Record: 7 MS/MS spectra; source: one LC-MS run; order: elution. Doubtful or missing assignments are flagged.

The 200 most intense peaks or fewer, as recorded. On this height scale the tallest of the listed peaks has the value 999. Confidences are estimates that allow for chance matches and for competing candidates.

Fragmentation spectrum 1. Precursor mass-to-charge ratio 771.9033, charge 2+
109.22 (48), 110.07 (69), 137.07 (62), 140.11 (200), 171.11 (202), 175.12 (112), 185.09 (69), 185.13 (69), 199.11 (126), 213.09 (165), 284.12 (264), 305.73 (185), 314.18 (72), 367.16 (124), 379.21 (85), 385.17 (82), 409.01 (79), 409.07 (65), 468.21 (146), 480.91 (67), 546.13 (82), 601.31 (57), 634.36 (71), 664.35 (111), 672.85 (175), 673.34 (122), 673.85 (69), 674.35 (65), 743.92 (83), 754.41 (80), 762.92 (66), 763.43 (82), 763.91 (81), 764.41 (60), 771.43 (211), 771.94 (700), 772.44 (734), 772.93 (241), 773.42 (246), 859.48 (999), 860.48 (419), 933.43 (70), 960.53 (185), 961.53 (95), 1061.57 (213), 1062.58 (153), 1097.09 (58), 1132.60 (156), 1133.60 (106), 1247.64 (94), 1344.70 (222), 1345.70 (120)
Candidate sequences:
1) PTPDATTPQAK(prop)GFR - fairly confident
Molecular formula: C68H107N19O22
Calculated monoisotopic mass: 1541.7838 Da
Cleavages seen: 9 of 13
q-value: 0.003
Precursor neutral mass: 1541.792 Da
Peak identities: a2 171.11, y1 175.12, PD-CO internal 185.09, b2 199.11, PD internal 213.09, PDA internal 284.12, y3 379.21, TPDA internal 385.17, y5 634.36, y12++ 672.85, y7 859.48, y7 M+1 860.48, y8 960.53, y8 M+1 961.53, y9 1061.57, y9 M+1 1062.58, y10 1132.60, y10 M+1 1133.60, y11 1247.64, y12 1344.70, y12 M+1 1345.70

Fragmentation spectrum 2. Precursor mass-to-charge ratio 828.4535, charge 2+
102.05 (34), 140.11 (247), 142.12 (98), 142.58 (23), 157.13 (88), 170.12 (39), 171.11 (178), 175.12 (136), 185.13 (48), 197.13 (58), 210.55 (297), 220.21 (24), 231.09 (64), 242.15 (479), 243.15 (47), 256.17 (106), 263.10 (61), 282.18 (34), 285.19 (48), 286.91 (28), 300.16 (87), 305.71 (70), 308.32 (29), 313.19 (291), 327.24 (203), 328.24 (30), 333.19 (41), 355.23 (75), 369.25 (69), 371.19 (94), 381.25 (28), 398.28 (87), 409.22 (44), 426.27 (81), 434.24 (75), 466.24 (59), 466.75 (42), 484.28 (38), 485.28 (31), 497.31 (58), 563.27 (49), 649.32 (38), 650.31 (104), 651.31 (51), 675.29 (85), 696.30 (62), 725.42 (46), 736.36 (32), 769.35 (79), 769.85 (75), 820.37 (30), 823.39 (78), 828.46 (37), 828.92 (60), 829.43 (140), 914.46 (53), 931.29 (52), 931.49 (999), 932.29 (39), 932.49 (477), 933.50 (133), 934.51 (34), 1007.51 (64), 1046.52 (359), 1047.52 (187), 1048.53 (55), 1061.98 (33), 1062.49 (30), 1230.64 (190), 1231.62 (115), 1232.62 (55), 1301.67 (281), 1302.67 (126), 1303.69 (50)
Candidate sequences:
1) LGAIAK(prop)DPK(prop)SETGTR - fairly confident
Molecular formula: C71H122N20O25
Calculated monoisotopic mass: 1654.8890 Da
Cleavages seen: 11 of 14
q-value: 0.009
Precursor neutral mass: 1654.892 Da
Peak identities: immonium E 102.05, AI-CO internal 157.13, b2 171.11, y1 175.12, AI internal 185.13, b3 242.15, b3 M+1 243.15, AK(prop) internal 256.17, PK(prop) internal 282.18, K(prop)D internal 300.16, GAIA internal 313.19, a4 327.24, a4 M+1 328.24, y3 333.19, b4 355.23, IAK(prop) internal 369.25, AK(prop)D internal 371.19, a5 398.28, b5 426.27, y4 434.24, y8++ 466.24, y8++ M+1 466.75, IAK(prop)D internal 484.28, y5 563.27, y6 650.31, y6 M+1 651.31, b7 725.42, y8-NH3 914.46, y8 931.49, y8 M+1 932.49, y9 1046.52, y9 M+1 1047.52, y9 M+2 1048.53, y10 1230.64, y11 1301.67, y11 M+1 1302.67

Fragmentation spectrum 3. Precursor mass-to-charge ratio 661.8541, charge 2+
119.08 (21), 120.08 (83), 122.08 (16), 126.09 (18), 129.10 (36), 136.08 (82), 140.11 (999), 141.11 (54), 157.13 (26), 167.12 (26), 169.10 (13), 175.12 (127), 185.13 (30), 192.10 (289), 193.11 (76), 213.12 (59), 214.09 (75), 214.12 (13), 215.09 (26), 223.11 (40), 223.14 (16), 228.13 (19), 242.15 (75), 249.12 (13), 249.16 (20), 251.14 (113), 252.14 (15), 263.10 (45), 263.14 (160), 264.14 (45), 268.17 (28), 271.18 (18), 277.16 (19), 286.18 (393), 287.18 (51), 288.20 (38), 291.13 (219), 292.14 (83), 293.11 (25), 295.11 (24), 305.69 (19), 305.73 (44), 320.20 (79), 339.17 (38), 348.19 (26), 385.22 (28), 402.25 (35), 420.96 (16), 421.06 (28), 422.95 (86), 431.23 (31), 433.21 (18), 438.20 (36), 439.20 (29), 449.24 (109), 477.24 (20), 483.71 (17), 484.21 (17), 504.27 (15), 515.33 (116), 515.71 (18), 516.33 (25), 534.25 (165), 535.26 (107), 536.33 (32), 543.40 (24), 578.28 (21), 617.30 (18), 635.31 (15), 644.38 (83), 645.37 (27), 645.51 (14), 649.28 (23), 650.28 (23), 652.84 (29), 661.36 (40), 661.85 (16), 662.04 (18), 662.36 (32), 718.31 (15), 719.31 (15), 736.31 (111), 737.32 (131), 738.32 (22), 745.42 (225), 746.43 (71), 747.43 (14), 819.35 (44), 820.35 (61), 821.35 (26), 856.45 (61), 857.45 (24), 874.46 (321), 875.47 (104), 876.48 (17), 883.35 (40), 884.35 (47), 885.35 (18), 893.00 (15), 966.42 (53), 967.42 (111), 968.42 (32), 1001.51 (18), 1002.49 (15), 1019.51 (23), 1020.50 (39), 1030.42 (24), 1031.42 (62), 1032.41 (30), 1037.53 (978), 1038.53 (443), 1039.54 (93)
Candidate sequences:
1) TK(prop)YETELNLR - fairly confident
Molecular formula: C58H95N15O20
Calculated monoisotopic mass: 1321.6878 Da
Cleavages seen: 8 of 9
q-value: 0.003
Precursor neutral mass: 1321.694 Da
Peak identities: immonium Y 136.08, y1 175.12, LN internal 228.13, b2-H2O 268.17, y2-NH3 271.18, b2 286.18, b2 M+1 287.18, y2 288.20, YE internal 293.11, K(prop)Y-CO internal 320.20, K(prop)Y internal 348.19, y3-NH3 385.22, y3 402.25, b3-H2O 431.23, b3 449.24, y4 515.33, y4 M+1 516.33, b4 578.28, y5 644.38, y5 M+1 645.37, precursor-H2O++ 652.84, precursor++ 661.85, y6 745.42, y6 M+1 746.43, y6 M+2 747.43, y7-H2O 856.45, y7-H2O M+1 857.45, y7 874.46, y7 M+1 875.47, y7 M+2 876.48, y8-NH3 1020.50, y8 1037.53, y8 M+1 1038.53, y8 M+2 1039.54

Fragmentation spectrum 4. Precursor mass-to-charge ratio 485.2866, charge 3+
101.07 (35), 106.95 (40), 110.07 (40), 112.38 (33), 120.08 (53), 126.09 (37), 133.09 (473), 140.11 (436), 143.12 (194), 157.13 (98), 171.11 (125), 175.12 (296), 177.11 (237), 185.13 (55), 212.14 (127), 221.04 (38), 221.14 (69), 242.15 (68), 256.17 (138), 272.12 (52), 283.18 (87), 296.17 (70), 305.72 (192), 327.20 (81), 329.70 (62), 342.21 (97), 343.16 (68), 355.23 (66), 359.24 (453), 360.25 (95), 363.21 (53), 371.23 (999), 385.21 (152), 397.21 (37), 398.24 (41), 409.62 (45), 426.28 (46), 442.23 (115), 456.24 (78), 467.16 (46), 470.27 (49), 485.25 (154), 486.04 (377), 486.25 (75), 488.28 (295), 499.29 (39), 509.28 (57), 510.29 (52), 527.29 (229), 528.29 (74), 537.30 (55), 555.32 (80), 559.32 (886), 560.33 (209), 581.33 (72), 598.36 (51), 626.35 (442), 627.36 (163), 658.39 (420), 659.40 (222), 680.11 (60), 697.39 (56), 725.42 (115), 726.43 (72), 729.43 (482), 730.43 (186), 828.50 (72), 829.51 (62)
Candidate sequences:
1) K(prop)AEAAVVAVAEK(prop)R - leaning
2) (prop)-KAEAAVVAVAEK(prop)R - doubtful
The doubt is over which residue is modified.
Precursor neutral mass: 1452.838 Da
Peak identities, taking the likeliest candidate: AV-CO internal 143.12, a1 157.13, AV internal 171.11, y1 175.12, AAV internal 242.15, b2 256.17, AEA internal 272.12, y5++ 329.70, y2-NH3 342.21, AEAA internal 343.16, y2 359.24, y2 M+1 360.25, b7++ 363.21, b3 385.21, b4 456.24, y3-H2O 470.27, y3 488.28, a5 499.29, b5-H2O 509.28, b5 527.29, b5 M+1 528.29, y4 559.32, y4 M+1 560.33, a6 598.36, b6 626.35, b6 M+1 627.36, y5 658.39, y5 M+1 659.40, b7 725.42, b7 M+1 726.43, y6 729.43, y6 M+1 730.43, y7 828.50

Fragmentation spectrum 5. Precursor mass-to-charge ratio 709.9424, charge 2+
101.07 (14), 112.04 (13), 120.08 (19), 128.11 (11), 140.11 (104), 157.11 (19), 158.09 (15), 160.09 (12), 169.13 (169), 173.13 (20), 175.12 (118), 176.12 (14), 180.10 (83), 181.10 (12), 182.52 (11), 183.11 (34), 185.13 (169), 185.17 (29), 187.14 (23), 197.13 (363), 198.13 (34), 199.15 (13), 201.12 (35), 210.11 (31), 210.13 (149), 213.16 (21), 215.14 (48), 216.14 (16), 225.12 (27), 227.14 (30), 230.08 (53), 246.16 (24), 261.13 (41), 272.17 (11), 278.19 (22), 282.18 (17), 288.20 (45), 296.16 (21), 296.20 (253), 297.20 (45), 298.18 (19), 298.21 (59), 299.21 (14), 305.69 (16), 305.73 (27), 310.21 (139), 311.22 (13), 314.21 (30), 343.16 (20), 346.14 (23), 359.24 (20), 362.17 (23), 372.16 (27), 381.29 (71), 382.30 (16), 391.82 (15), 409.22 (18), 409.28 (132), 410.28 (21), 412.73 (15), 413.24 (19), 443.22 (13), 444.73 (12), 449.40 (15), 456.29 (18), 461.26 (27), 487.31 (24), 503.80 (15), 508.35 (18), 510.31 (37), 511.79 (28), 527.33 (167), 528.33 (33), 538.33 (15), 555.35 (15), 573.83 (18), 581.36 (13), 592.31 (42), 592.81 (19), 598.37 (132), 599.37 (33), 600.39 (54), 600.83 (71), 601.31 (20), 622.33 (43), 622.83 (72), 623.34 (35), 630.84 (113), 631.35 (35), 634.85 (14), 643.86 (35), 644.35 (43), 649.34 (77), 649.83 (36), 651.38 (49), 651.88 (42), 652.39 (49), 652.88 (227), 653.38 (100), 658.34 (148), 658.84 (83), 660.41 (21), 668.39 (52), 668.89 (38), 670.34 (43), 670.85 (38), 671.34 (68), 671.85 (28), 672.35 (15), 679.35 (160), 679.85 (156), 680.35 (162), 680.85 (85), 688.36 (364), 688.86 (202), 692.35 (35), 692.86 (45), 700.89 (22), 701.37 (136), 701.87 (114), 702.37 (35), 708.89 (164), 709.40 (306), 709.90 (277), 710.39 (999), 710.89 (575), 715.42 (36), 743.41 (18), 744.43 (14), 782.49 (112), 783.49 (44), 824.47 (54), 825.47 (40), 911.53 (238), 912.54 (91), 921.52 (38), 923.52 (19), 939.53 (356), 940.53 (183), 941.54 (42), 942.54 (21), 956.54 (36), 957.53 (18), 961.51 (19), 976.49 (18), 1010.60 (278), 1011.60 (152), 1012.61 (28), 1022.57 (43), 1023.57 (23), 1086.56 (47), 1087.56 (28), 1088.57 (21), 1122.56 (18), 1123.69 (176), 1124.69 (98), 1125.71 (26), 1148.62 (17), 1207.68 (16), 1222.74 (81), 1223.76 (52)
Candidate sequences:
1) VPVIVEK(prop)APK(prop)AR - fairly confident
Molecular formula: C66H115N17O17
Calculated monoisotopic mass: 1417.8657 Da
Cleavages seen: 10 of 11
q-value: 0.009
Precursor neutral mass: 1417.870 Da
Peak identities: y1-H2O 157.11, y1-NH3 158.09, a2 169.13, y1 175.12, y1 M+1 176.12, b2 197.13, b2 M+1 198.13, y2 246.16, b3-H2O 278.19, b3 296.20, b3 M+1 297.20, PVI internal 310.21, PVI internal M+1 311.22, a4 381.29, b4 409.28, b4 M+1 410.28, b5 508.35, y4-NH3 510.31, y4 527.33, y4 M+1 528.33, PVIVE internal 538.33, y5 598.37, y5 M+1 599.37, y11++ 660.41, y6 782.49, y6 M+1 783.49, y7 911.53, y7 M+1 912.54, y8 1010.60, y8 M+1 1011.60, y8 M+2 1012.61, y9 1123.69, y9 M+1 1124.69, y10 1222.74

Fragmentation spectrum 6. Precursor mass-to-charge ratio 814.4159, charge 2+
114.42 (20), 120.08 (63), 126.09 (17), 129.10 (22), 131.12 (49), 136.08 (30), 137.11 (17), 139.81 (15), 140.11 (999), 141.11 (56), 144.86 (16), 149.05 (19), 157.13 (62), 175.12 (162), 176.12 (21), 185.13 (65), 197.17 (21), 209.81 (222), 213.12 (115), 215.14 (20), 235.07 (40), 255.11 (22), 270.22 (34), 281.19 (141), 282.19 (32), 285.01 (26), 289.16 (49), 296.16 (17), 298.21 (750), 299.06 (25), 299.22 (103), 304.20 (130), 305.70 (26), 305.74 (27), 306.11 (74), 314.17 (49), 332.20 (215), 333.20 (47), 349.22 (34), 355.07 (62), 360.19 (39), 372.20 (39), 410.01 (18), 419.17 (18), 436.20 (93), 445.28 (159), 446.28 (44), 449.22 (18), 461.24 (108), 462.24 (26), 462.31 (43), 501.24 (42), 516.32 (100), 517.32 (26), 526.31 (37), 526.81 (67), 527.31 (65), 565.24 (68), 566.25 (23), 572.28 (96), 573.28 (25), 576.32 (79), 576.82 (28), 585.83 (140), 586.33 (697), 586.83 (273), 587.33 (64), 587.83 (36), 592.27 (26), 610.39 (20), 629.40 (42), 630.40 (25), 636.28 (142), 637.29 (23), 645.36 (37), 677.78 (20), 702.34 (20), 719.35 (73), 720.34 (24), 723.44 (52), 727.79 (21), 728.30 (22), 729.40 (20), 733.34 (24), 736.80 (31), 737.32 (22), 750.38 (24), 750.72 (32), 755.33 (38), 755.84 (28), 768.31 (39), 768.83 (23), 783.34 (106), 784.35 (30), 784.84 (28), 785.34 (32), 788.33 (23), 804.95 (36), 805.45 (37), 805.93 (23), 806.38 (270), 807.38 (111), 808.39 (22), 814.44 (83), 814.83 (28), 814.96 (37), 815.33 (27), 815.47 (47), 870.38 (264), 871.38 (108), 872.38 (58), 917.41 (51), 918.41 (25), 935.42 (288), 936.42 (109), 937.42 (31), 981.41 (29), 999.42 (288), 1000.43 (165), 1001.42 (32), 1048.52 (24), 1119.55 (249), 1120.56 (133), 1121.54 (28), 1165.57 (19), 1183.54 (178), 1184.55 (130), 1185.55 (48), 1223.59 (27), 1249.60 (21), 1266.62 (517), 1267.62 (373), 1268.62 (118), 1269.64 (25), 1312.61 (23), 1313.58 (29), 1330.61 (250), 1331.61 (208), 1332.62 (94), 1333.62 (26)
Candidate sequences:
1) IK(prop)FK(prop)ESFAEM(ox)NR - fairly confident
Molecular formula: C73H114N18O22S
Calculated monoisotopic mass: 1626.8076 Da
Cleavages seen: 9 of 11
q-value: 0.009
Precursor neutral mass: 1626.817 Da
Peak identities: immonium F 120.08, y1 175.12, y1 M+1 176.12, a2 270.22, b2-NH3 281.19, b2-NH3 M+1 282.19, y2 289.16, b2 298.21, b2 M+1 299.22, y3-CH4SO 372.20, y3-NH3 419.17, y3 436.20, b3 445.28, b3 M+1 446.28, FK(prop)E internal 461.24, FK(prop)E internal M+1 462.24, y4-CH4SO 501.24, K(prop)FK(prop) internal 516.32, y4 565.24, y4 M+1 566.25, y9++ 592.27, b4 629.40, b4 M+1 630.40, y5 636.28, y5 M+1 637.29, K(prop)FK(prop)E internal 645.36, y6-CH4SO 719.35, y7-CH4SO 806.38, y7-CH4SO M+1 807.38, y7-CH4SO M+2 808.39, y7 870.38, y7 M+1 871.38, y7 M+2 872.38, y8-CH4SO 935.42, y8-CH4SO M+1 936.42, y8-H2O 981.41, y8 999.42, y8 M+1 1000.43, y8 M+2 1001.42, y9-CH4SO 1119.55, y9-CH4SO M+1 1120.56, y9 1183.54, y9 M+1 1184.55, y9 M+2 1185.55, y10-CH4SO 1266.62, y10-CH4SO M+1 1267.62, y10-CH4SO M+2 1268.62, y10-H2O 1312.61, y10-NH3 1313.58, y10 1330.61, y10 M+1 1331.61, y10 M+2 1332.62, y10 M+3 1333.62

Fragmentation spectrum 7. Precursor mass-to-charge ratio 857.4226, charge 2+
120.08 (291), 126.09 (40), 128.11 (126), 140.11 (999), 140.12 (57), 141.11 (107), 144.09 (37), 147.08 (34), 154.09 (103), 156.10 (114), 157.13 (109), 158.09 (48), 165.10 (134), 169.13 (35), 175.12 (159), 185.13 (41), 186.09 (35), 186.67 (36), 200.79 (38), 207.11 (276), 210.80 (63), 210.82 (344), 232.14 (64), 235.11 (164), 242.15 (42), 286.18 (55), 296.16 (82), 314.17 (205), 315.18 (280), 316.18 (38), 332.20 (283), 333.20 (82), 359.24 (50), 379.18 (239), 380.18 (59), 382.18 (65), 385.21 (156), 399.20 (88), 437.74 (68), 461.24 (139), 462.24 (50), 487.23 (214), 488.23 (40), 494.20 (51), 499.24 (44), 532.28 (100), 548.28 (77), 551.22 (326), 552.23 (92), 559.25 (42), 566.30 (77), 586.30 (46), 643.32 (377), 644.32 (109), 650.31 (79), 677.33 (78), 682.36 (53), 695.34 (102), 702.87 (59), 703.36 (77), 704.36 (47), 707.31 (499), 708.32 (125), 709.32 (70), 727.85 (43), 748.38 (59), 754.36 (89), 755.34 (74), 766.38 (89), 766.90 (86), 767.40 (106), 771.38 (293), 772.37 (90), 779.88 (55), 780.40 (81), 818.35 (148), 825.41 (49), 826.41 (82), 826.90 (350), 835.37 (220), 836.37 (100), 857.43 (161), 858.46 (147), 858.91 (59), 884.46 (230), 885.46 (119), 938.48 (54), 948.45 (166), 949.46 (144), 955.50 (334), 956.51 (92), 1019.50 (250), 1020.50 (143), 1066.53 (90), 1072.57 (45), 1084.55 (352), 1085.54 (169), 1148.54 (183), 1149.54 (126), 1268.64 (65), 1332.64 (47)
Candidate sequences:
1) SFFK(prop)EALQGVGDM(ox)GR - fairly confident
Molecular formula: C75H116N20O24S
Calculated monoisotopic mass: 1712.8192 Da
Cleavages seen: 12 of 14
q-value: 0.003
Precursor neutral mass: 1712.831 Da
Peak identities: immonium F 120.08, y1-NH3 158.09, y1 175.12, a2 207.11, y2 232.14, b2 235.11, EAL-H2O internal 296.16, EAL internal 314.17, y3-CH4SO 315.18, y3-CH4SO M+1 316.18, y3 379.18, y3 M+1 380.18, b3 382.18, K(prop)EA internal 385.21, FK(prop)E internal 461.24, FK(prop)E internal M+1 462.24, y5-CH4SO 487.23, y5-CH4SO M+1 488.23, y4 494.20, FK(prop)EA internal 532.28, b4-H2O 548.28, y5 551.22, y5 M+1 552.23, b4 566.30, y7-CH4SO 643.32, y7-CH4SO M+1 644.32, b5-H2O 677.33, b5 695.34, y7 707.31, y7 M+1 708.32, y7 M+2 709.32, b6 766.38, y8-CH4SO 771.38, y8-CH4SO M+1 772.37, y8-NH3 818.35, precursor-CH4SO++ 825.41, y8 835.37, y8 M+1 836.37, y9-CH4SO 884.46, y9-CH4SO M+1 885.46, y9 948.45, y9 M+1 949.46, y10-CH4SO 955.50, y10-CH4SO M+1 956.51, y10 1019.50, y10 M+1 1020.50, y11-CH4SO 1084.55, y11-CH4SO M+1 1085.54, y11 1148.54, y11 M+1 1149.54

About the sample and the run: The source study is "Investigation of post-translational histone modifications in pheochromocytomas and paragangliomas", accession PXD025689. Organism(s): Homo sapiens. Recorded for this sample: extract: histone enrichment, propionylation and phenyl isocyanate derivatisation. Proteolysis was carried out with trypsin. Spectrometer: Q Exactive HF.